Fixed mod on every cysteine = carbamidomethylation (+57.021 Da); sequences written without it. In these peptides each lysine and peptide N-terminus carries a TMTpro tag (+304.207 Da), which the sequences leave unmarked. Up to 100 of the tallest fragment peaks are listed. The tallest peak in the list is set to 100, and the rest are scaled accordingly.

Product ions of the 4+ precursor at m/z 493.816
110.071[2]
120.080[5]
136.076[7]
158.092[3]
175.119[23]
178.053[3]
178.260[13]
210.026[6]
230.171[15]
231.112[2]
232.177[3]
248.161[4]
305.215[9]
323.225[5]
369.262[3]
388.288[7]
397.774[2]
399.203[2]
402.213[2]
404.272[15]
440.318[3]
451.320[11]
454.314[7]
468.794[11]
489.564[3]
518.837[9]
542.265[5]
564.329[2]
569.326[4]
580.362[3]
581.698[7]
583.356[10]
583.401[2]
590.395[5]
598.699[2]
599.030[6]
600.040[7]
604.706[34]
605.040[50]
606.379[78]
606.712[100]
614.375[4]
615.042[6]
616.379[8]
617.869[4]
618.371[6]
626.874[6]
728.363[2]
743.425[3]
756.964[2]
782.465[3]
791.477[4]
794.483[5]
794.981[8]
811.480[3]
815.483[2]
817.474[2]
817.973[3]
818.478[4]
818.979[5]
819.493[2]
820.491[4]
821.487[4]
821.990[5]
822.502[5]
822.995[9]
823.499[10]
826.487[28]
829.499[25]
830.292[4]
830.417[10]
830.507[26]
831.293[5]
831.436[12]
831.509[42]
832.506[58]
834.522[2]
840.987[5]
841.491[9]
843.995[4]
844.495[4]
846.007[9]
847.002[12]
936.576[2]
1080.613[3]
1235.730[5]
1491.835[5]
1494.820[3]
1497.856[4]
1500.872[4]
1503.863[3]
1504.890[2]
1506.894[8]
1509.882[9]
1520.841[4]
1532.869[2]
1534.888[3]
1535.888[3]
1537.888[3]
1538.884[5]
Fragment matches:
| m/z | ion |
|---|---|
| 158.09 | y1-NH3 |
| 175.12 | y1 |
| 305.22 | intact tag |
| 369.26 | b1^2+ |
| 397.77 | b2^2+ |
| 404.27 | y4^2+ |
| 454.31 | b3^2+ |
| 468.79 | y5^2+ |
| 489.56 | precursor-NH3^4+ |
| 518.84 | b4^2+ |
| 583.36 | b5^2+ |
| 590.40 | y2-NH3 |
| 600.04 | b8^3+ |
| 617.87 | b6-H2O^2+ |
| 618.37 | y8^2+ |
| 626.87 | b6^2+ |
| 936.58 | y5 |
| 1235.73 | y8 |
Proposed peptide: KGIEESLKR (highly likely, 90%)
Theoretical neutral mass: 1971.2298 Da
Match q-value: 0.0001
Protein match: Hydroxyacyl-coenzyme A dehydrogenase, mitochondrial (Hadh, Q61425)
Residues: 68-76
Taxon: Mus musculus

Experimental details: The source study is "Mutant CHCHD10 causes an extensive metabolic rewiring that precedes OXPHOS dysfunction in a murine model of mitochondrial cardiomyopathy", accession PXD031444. Sample from Mus musculus. Conditions of this sample: material: heart. The protein sample was treated with trypsin for digestion. Precursors were fragmented using HCD; instrument: Orbitrap Fusion Lumos.